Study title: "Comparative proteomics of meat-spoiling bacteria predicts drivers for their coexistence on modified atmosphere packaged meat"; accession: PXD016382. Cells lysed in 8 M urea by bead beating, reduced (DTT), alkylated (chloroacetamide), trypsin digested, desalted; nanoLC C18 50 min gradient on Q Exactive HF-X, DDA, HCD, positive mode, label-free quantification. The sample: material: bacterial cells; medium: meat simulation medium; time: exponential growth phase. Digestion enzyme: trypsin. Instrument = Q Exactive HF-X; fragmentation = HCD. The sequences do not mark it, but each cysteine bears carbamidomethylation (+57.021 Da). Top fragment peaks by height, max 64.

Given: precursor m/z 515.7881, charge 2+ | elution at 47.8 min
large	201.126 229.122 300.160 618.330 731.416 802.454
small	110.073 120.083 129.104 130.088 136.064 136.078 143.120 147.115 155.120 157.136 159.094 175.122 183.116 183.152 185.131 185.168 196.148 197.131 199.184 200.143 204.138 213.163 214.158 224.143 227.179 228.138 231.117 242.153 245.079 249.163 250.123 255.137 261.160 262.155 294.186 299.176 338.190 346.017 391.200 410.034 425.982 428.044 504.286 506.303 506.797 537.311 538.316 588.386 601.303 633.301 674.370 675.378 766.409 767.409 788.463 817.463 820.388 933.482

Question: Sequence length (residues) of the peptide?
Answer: 9 residues long.

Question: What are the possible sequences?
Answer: N(+0.98)LALNIESR
Assignment confidence: 98%

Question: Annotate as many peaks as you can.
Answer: 157.136 LA-CO internal; 175.122 y1; 185.131 LA internal; 200.143 LN-CO internal; 201.126 a2; 228.138 LN internal; 229.122 b2; 262.155 y2; 299.176 ALN internal; 300.160 b3; 391.200 y3; 504.286 y4; 601.303 y5-NH3; 618.330 y5; 731.416 y6; 802.454 y7

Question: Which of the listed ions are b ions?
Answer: b2 and b3.